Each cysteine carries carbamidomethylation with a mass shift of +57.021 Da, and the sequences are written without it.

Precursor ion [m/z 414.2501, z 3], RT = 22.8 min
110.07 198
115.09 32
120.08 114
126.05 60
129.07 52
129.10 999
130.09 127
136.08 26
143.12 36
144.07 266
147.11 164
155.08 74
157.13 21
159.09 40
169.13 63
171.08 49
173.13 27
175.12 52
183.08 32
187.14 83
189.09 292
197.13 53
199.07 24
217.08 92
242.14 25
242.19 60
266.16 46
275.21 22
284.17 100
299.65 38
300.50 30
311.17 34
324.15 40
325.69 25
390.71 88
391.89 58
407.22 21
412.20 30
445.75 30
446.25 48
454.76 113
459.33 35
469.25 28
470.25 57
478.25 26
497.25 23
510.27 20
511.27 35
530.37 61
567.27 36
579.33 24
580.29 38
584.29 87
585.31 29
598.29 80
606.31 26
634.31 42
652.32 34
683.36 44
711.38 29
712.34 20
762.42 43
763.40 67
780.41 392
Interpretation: ERSGVS[Dehydrated]LAALKK
ID confidence: very low
Competing matches: ERS[Dehydrated]GVSLAALKK [very low]; E[Dehydrated]RSGVSLAALKK [very low]
The doubt is over which residue is modified.
Precursor neutral mass: 1239.728 Da
Peak identities for the leading candidate:
110.07 198 "none"
115.09 32 "none"
120.08 114 "none"
126.05 60 "none"
129.07 52 "none"
129.10 999 "y1-H2O"
130.09 127 "y1-NH3"
136.08 26 "none"
143.12 36 "none"
144.07 266 "none"
147.11 164 "y1"
155.08 74 "none"
157.13 21 "none"
159.09 40 "none"
169.13 63 "none"
171.08 49 "none"
173.13 27 "none"
175.12 52 "none"
183.08 32 "none"
187.14 83 "none"
189.09 292 "none"
197.13 53 "none"
199.07 24 "none"
217.08 92 "none"
242.14 25 "none"
242.19 60 "none"
266.16 46 "none"
275.21 22 "y2"
284.17 100 "none"
299.65 38 "b6++"
300.50 30 "none"
311.17 34 "none"
324.15 40 "none"
325.69 25 "none"
390.71 88 "none"
391.89 58 "none"
407.22 21 "none"
412.20 30 "b4-H2O"
445.75 30 "none"
446.25 48 "none"
454.76 113 "none"
459.33 35 "y4"
469.25 28 "none"
470.25 57 "none"
478.25 26 "none"
497.25 23 "none"
510.27 20 "none"
511.27 35 "none"
530.37 61 "y5"
567.27 36 "none"
579.33 24 "none"
580.29 38 "b6-H2O"
584.29 87 "none"
585.31 29 "none"
598.29 80 "b6"
606.31 26 "none"
634.31 42 "none"
652.32 34 "none"
683.36 44 "none"
711.38 29 "b7"
712.34 20 "none"
762.42 43 "none"
763.40 67 "none"
780.41 392 "none"

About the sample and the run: Organisms in this study: Homo sapiens and Mus musculus. The sample: strain: C57BL/6; material: cerebellum; genotype: wild type; extract: whole tissue lysate (8 M urea); method: Orbitrap Exploris 480. Enzymatic digestion was performed using trypsin. Fragmentation was done with HCD.